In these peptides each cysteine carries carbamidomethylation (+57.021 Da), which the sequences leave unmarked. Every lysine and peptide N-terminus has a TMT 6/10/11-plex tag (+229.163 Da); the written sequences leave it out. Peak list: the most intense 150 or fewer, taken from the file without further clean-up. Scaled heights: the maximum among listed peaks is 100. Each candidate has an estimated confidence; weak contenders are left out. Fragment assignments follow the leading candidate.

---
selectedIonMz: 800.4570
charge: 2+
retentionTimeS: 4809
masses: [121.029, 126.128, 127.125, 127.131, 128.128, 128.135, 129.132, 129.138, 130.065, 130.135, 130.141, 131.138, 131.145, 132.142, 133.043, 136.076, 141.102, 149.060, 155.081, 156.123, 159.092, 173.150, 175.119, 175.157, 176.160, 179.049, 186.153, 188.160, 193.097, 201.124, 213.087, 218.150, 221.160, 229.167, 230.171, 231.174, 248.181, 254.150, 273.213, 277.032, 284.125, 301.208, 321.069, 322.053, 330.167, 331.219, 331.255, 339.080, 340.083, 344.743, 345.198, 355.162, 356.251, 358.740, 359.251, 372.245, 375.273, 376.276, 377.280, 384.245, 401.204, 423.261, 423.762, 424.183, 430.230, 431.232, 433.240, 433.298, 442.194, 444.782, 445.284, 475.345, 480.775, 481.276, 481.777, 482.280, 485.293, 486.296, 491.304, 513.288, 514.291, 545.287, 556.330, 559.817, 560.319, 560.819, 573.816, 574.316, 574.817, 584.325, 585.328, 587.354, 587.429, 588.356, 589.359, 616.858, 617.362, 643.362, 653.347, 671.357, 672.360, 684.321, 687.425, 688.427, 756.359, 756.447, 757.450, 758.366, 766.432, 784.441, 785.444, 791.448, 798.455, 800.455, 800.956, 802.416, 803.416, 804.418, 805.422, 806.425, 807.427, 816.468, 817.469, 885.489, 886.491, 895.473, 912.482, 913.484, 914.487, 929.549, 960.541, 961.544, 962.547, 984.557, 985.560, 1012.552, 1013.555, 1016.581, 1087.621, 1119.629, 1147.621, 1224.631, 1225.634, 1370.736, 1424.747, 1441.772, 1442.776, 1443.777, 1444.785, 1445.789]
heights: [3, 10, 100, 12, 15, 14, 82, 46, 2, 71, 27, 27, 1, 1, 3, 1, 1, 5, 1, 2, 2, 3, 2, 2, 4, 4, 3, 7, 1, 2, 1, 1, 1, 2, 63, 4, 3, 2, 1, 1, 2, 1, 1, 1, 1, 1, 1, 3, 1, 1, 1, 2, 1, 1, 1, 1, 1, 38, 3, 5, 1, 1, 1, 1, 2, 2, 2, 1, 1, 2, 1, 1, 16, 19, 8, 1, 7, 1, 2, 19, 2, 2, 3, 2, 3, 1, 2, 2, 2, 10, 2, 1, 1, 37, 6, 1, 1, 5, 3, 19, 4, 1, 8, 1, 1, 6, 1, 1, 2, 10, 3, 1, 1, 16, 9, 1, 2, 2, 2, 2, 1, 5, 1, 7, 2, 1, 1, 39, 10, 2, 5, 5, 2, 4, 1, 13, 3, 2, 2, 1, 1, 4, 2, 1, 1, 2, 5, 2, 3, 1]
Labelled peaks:
  376.276 y1 +K
  491.304 y2 +D
  588.356 y3 +P
  687.425 y4 +V
  816.468 y5 +E
  929.549 y6 +I
  1016.581 y7 +S
  1087.621 y8 +A
  384.245 b2 +PG
  513.288 b3 +E
  584.325 b4 +A
  671.357 b5 +S
  784.441 b6 +I
  913.484 b7 +E
  1012.552 b8 +V
  1224.631 b10 +PD
  359.251 y1-NH3
  798.455 y5-H2O
  653.347 b5-H2O
  766.432 b6-H2O
  895.473 b7-H2O
  356.251 a2
  485.293 a3
  556.330 a4
  643.362 a5
  756.447 a6
  885.489 a7
  984.557 a8
  791.448 precursor-H2O^2
  800.455 precursor^2
  201.124 SI internal
  213.087 PD internal
  330.167 SIE internal
  401.204 EASI internal
  230.171 whole tag
  126.128 tag reporter
  127.125 tag reporter
  127.131 tag reporter
  128.128 tag reporter
  128.135 tag reporter
  129.132 tag reporter
  129.138 tag reporter
  130.135 tag reporter
  130.141 tag reporter
  131.138 tag reporter
  131.145 tag reporter
  132.142 tag reporter 13C
  231.174 whole tag 13C
  377.280 y1 13C
  486.296 a3 13C
  514.291 b3 13C
  585.328 b4 13C
  589.359 y3 13C
  672.360 b5 13C
  688.427 y4 13C
  757.450 a6 13C
  785.444 b6 13C
  800.956 precursor^2 13C
  817.469 y5 13C
  886.491 a7 13C
  914.487 b7 13C
  985.560 a8 13C
  1013.555 b8 13C
  1225.634 b10 13C
Sequence: PGEASIEVPDK (very high)
Mods: only the fixed ones; Chemical formula: C65[13C]8H120N14[15N]2O23; Precursor mass error: +4.6 ppm; From protein: Periaxin (Prx, O55103); Protein positions: 767-777; Protein's organism: Mus musculus; Observed mass: 1598.899 Da

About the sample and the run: Origin (species): Mus musculus. Triton X-100 insoluble spinal cord fraction, EasyPep trypsin/Lys-C digestion, TMT labelling, pooled, high-pH reversed-phase fractionation into 8 fractions, 135 min nanoLC gradient, Orbitrap Fusion Lumos, MS2 at 50k resolution. The sample: material: spinal cord, Triton X-100 insoluble fraction; extract: 0.5% Triton X-100 insoluble fraction. Digested with trypsin. Instrument | Orbitrap Fusion Lumos.